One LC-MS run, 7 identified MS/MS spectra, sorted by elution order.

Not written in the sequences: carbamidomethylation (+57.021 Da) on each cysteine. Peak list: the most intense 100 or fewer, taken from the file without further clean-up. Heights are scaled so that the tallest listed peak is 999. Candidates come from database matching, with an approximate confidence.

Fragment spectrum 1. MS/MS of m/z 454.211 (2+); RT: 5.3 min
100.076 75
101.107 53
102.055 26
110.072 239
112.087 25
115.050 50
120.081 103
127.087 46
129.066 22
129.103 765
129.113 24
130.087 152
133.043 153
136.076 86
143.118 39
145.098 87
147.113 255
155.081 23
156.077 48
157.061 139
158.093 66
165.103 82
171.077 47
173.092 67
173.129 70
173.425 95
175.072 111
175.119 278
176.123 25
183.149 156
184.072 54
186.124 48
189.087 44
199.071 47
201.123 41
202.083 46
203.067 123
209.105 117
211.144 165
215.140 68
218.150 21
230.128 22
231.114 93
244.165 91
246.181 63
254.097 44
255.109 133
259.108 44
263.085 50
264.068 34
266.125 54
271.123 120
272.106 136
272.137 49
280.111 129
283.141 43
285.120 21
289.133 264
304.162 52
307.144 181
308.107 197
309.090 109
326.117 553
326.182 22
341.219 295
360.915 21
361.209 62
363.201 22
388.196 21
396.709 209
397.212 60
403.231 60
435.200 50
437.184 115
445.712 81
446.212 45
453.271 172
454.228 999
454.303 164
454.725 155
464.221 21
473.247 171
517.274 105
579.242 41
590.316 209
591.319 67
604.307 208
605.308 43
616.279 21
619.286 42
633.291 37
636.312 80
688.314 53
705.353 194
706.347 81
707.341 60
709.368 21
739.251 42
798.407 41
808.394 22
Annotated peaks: y1 175.119, y2 304.162, y3 403.231, y4 517.274, y5 604.307, y6 705.353, b2 203.067, y1-NH3 158.093, a2 175.072, immonium E 102.055, immonium R-NH3 112.087, immonium R 129.113, y1 M+1 176.123, y5 M+1 605.308
Peptide matches:
* SDTSNVER: 90%

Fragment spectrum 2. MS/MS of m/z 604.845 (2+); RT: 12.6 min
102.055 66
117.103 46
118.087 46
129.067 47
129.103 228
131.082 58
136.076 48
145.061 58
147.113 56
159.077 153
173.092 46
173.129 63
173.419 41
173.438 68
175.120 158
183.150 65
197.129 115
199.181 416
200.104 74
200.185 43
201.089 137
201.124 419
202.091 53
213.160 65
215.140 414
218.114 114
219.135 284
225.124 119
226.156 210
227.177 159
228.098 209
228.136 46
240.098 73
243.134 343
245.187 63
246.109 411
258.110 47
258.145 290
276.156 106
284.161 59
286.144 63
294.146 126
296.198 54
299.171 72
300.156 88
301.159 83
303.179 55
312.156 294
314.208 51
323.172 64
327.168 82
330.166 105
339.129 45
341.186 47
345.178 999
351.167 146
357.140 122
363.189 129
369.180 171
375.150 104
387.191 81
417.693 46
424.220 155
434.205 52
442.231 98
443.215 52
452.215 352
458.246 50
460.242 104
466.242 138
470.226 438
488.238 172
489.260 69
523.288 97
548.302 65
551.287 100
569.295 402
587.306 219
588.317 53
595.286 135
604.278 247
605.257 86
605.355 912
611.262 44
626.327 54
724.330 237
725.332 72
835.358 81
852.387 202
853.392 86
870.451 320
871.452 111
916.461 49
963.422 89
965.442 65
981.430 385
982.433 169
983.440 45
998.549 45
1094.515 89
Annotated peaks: y1 147.113, y5 626.327, y7 870.451, y8 998.549, y9(2+) 548.302, y1-H2O 129.103, b8-H2O(2+) 466.242, a2 183.150, y7 M+1 871.452
Peptide matches:
* LPKPFHDNLK: 90%

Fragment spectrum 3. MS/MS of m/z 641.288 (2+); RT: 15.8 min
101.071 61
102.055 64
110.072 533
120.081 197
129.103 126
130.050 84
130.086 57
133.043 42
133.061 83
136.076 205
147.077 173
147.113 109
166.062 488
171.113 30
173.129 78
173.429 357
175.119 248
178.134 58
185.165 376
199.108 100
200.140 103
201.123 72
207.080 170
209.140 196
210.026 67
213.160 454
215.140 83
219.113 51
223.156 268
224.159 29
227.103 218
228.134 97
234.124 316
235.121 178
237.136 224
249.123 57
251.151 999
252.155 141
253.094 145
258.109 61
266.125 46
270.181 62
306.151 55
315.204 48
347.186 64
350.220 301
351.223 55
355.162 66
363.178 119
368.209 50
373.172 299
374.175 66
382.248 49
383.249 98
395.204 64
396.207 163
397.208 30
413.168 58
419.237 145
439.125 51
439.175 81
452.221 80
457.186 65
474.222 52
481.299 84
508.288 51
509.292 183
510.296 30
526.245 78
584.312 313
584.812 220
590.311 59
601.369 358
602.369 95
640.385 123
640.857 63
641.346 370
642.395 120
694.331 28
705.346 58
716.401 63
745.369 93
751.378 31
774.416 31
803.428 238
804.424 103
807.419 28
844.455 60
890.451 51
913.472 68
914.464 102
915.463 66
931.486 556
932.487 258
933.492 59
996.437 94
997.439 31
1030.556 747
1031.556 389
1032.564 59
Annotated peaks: y1 147.113, y4 452.221, y9 996.437, b4 373.172, y1-H2O 129.103, y1-NH3 130.086, b4-H2O 355.162, immonium Q 101.071, b4 M+1 374.175, y9 M+1 997.439
Peptide matches:
* DGLSDDQVSSMK: 90%

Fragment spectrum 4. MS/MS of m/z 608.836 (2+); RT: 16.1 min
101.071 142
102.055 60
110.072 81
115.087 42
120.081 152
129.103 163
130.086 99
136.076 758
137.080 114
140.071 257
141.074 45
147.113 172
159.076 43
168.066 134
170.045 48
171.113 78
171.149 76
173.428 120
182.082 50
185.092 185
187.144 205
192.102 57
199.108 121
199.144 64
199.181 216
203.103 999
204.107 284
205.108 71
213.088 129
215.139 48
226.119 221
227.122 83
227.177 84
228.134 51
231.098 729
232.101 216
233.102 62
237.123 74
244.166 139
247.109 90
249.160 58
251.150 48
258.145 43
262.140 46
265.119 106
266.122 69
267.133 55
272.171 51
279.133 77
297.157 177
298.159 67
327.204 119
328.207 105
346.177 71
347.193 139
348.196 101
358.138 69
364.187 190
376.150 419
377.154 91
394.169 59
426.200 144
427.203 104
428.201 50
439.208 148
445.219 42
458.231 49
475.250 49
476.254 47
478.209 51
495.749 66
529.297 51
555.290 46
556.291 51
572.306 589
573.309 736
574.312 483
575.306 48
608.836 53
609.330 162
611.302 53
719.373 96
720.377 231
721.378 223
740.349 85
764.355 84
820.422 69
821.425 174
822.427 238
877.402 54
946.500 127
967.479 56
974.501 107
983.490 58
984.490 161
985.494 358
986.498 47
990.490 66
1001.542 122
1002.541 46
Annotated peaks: y1 147.113, y2 262.140, y5 611.302, y6 740.349, y7 877.402, y7(2+) 439.208, y8 990.490, y8(2+) 495.749, b2 227.177, b6(2+) 347.193, y1-H2O 129.103, y1-NH3 130.086, a2 199.181, precursor(2+) 608.836, immonium E 102.055, immonium H 110.072, immonium Y 136.076, immonium Y M+1 137.080
Peptide matches:
* LLLHESVYDK: 99%

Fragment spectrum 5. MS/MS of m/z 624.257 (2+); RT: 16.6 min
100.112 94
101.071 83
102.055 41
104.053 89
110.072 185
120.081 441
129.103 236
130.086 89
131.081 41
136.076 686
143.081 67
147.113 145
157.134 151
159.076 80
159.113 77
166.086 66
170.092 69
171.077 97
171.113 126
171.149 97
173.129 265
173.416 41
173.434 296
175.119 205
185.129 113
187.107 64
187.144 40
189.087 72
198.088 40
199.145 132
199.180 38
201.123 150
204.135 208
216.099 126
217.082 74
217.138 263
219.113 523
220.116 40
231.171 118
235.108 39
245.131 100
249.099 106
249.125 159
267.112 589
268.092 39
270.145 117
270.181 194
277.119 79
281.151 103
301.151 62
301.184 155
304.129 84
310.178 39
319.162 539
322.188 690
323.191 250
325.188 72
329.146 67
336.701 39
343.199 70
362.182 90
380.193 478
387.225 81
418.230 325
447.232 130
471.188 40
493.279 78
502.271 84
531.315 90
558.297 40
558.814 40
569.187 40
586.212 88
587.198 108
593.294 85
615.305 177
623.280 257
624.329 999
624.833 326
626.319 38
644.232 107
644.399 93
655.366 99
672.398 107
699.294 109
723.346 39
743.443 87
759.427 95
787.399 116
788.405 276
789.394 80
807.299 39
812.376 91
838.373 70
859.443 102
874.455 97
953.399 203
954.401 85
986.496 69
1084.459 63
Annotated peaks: y1 147.113, y2 310.178, y3 447.232, y5 723.346, y5(2+) 362.182, y6 838.373, y7 953.399, y8 1084.459, y1-H2O 129.103, y1-NH3 130.086, a2 267.112, immonium E 102.055, immonium M 104.053, immonium H 110.072, immonium F 120.081, immonium Y 136.076, y7 M+1 954.401
Peptide matches:
* YMDDFEHYK: 99%

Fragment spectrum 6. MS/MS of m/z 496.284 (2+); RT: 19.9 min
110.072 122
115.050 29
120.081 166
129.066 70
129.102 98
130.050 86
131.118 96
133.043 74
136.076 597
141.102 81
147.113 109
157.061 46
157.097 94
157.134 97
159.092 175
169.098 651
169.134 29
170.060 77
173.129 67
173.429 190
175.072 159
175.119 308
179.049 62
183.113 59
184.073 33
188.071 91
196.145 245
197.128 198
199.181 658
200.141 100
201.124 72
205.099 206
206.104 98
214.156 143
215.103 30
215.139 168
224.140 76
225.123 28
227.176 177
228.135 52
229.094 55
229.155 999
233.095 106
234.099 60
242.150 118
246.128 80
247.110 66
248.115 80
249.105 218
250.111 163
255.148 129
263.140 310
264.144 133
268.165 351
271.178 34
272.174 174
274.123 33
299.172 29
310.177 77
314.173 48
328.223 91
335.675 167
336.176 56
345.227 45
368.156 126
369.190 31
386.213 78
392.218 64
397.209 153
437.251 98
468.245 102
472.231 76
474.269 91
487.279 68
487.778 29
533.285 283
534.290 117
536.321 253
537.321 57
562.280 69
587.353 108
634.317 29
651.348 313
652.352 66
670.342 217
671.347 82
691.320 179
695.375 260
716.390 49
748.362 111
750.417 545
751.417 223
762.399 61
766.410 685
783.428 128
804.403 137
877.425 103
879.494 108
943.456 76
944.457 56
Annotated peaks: y1 175.119, y3 345.227, y4 474.269, y5 587.353, y6 750.417, b2 242.150, b2-H2O 224.140, b2-NH3 225.123, a2 214.156, precursor-H2O(2+) 487.279, immonium Y 136.076, precursor-H2O(2+) M+1 487.778, y6 M+1 751.417
Peptide matches:
* LQYLEAVR: 98%

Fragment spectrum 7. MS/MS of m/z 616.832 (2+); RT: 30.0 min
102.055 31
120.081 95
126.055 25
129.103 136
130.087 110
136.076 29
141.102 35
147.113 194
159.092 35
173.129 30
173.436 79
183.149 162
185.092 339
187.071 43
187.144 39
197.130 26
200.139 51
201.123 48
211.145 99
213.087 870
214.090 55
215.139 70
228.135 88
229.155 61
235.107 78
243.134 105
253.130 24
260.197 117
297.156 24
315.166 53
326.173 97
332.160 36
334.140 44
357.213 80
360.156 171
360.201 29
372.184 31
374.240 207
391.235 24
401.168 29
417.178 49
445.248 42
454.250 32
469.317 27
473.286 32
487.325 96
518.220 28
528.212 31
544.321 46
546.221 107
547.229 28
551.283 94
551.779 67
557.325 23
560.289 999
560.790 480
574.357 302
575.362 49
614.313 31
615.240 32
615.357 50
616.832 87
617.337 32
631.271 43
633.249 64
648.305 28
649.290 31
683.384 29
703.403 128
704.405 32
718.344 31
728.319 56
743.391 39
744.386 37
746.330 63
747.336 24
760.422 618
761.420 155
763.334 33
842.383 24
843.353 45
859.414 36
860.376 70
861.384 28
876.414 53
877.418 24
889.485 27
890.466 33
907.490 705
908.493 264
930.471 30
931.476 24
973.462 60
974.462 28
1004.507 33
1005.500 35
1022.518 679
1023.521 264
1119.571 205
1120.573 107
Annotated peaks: y1 147.113, y2 260.197, y3 374.240, y4 487.325, y5 574.357, y6 703.403, y7 760.422, y8 907.490, y8(2+) 454.250, y9 1022.518, y10 1119.571, y10(2+) 560.289, b2 211.145, b3 326.173, b7 746.330, b8 859.414, b9 973.462, y1-H2O 129.103, y1-NH3 130.087, y3-NH3 357.213, y4-H2O 469.317, y5-NH3 557.325, y7-NH3 743.391, y8-H2O 889.485, y8-NH3 890.466, y8-H2O(2+) 445.248, y9-H2O 1004.507, y10-H2O(2+) 551.283, b7-H2O 728.319, a2 183.149, a7 718.344, precursor(2+) 616.832, SL-CO internal 173.129, PD-CO internal 185.092, GE internal 187.071, LN-CO internal 200.139, SL internal 201.123, PD internal 213.087, LN internal 228.135, SLN-H2O internal 297.156, SLN internal 315.166, FGE internal 334.140, PDF internal 360.156, PDFG internal 417.178, PDFGE internal 546.221, PDFGES internal 633.249, immonium E 102.055, immonium F 120.081, PD internal M+1 214.090, PDFGE internal M+1 547.229, y10-H2O(2+) M+1 551.779, y10(2+) M+1 560.790, y5 M+1 575.362, precursor(2+) M+1 617.337, y6 M+1 704.405, b7 M+1 747.336, y7 M+1 761.420, y8 M+1 908.493, b9 M+1 974.462, y9 M+1 1023.521, y10 M+1 1120.573
Peptide matches:
* IPDFGESLNLK: 99%

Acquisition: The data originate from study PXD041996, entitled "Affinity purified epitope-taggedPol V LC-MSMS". Derived from Arabidopsis thaliana. Anti-FLAG affinity purification of Pol V from T87 cells, anion exchange, filter-aided urea/IAA processing, trypsin digestion; C18 nanoLC 60 min gradient, Q Exactive data-dependent top 10 HCD. Experimental condition: strain: T87 cell line; material: cultured cells; genotype: stably expressing 3xFLAG-10xHis-NRPE1 and GFP; extract: anti-FLAG affinity purified Pol V complex; medium: JPL3 medium. The proteins were cleaved with trypsin. Peptides were fragmented with HCD and the spectra were recorded on Q Exactive.